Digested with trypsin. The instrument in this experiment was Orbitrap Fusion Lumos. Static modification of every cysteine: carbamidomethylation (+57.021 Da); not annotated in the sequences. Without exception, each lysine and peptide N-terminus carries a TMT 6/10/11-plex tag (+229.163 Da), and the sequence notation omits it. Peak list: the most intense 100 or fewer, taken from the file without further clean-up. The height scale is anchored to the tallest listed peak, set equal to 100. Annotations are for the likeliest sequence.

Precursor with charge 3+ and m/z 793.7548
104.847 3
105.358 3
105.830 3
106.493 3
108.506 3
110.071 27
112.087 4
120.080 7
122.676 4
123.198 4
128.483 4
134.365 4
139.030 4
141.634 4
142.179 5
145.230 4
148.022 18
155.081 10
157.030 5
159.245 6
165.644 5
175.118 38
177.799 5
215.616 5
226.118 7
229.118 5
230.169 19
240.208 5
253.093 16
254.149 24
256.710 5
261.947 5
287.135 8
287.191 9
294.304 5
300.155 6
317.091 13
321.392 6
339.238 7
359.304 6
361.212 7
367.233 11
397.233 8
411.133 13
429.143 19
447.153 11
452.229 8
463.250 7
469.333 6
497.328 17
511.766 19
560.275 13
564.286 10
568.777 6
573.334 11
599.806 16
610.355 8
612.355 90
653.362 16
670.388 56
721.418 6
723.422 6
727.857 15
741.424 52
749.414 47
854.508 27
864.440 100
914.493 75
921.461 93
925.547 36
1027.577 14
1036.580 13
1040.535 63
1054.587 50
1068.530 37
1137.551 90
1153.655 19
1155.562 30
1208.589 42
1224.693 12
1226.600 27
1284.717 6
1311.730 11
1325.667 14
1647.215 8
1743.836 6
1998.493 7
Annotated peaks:
ion	m/z
y1 +R	175.118
y5	573.334
y6 +P	670.388
y7 +A	741.424
y8 +I	854.508
y9 +A	925.547
y10 +E	1054.587
y11 +V	1153.655
y12 +A	1224.693
y13 +S	1311.730
b1 +G	287.191
b4 +PVE	612.355
b5 +H	749.414
b6 +D	864.440
b7 +G	921.461
b8 +F	1068.530
b9 +S	1155.562
b10 +A	1226.600
b11 +V	1325.667
b12++ +E	727.857
y2-NH3	287.135
y6-NH3	653.362
y10-H2O	1036.580
b7-H2O++	452.229
b9-H2O	1137.551
b10-H2O	1208.589
a5	721.418
a8	1040.535
internal-PG	155.081
internal-APG	226.118
internal-VE	229.118
internal-HD	253.093
internal-PGV	254.149
internal-AVE	300.155
internal-PGVI	367.233
H immonium	110.071
R-NH3 immonium	112.087
F immonium	120.080
intact tag	230.169
Match: GPVEHDGFSAVEAIAPGVIER [very high, 99%]
Chemical formula: C103[13C]4H168N27[15N]O33; Theoretical neutral mass: 2378.2433 Da; Precursor error: -0.3 ppm; Explained intensity: 73%; Bond coverage: 15 of 20; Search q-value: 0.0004; Measured neutral mass: 2378.243 Da